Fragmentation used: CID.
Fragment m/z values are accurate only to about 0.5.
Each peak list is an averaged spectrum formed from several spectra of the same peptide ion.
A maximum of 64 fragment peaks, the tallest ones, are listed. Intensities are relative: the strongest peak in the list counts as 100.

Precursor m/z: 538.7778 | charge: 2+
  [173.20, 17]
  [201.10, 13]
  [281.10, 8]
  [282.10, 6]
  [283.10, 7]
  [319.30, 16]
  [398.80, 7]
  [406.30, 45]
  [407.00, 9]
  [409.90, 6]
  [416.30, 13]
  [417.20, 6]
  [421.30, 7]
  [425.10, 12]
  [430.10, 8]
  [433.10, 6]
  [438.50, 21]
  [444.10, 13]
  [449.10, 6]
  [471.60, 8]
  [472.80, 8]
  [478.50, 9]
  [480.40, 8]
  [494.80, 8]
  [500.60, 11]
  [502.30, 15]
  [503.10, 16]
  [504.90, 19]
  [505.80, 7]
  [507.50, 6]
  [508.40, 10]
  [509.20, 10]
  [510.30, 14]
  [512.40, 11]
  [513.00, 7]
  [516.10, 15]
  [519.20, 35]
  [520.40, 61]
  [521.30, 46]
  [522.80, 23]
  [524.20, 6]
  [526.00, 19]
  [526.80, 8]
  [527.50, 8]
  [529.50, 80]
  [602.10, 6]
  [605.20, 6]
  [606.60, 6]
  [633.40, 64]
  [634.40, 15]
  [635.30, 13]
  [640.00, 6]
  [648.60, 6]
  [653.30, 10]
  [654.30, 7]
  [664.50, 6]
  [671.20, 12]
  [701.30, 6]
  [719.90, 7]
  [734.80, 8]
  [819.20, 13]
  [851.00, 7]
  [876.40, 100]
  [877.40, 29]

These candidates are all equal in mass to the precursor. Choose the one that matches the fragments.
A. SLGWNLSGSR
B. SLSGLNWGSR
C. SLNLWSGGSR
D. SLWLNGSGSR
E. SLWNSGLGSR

A, SLGWNLSGSR. Matches (b and y ions) = 12 for A, 6 for B, 6 for C, 8 for D and 5 for E.

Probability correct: 0.99
Peak identities: 173.20 = a_2+ | 201.10 = b_2+ | 319.30 = y_3+ | 406.30 = y_4+ | 416.30 = a_4+ | 444.10 = b_4+ | 502.30 = y_5-NH3+ | 519.20 = y_5+ | 529.50 = precursor-H2O++ | 633.40 = y_6+ | 634.40 = y_6+ isotope | 653.30 = b_6-H2O+ | 671.20 = b_6+ | 819.20 = y_7+ | 876.40 = y_8+ | 877.40 = y_8+ isotope